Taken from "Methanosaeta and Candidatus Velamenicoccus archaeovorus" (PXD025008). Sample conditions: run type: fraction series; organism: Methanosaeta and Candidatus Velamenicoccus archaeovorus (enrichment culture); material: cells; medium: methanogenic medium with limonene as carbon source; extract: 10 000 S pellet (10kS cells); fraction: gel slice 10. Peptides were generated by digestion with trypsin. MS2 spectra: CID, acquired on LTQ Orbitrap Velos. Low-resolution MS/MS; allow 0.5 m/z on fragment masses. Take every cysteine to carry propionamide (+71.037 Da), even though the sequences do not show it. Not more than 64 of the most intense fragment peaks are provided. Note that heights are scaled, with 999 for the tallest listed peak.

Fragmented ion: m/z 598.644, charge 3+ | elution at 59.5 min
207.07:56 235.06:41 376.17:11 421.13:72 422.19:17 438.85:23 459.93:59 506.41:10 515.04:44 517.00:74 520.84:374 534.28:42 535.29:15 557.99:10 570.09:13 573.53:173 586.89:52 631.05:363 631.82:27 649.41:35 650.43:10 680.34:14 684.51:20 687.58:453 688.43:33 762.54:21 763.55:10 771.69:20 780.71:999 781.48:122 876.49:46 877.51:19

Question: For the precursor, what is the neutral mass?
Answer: The calculation (m/z − 1.00728) × 3 returns 1792.910 Da.

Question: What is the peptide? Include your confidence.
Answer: SFWIDIRPVSTTESR
How sure: 99%
Other possibilities: -

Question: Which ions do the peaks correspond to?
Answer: a(2) (207.07) | b(2) (235.06) | b(3) (421.13) | b(3) isotope (422.19) | y(8)++ (438.85) | b(7)++ (459.93) | y(9)++ (517.00) | y(13)+++ (520.84) | b(4) (534.28) | b(4) isotope (535.29) | y(10)++ (573.53) | y(11)++ (631.05) | b(5) (649.41) | b(5) isotope (650.43) | y(12)++ (687.58) | b(6) (762.54) | b(6) isotope (763.55) | y(13)++ (780.71) | y(8) (876.49) | y(8) isotope (877.51)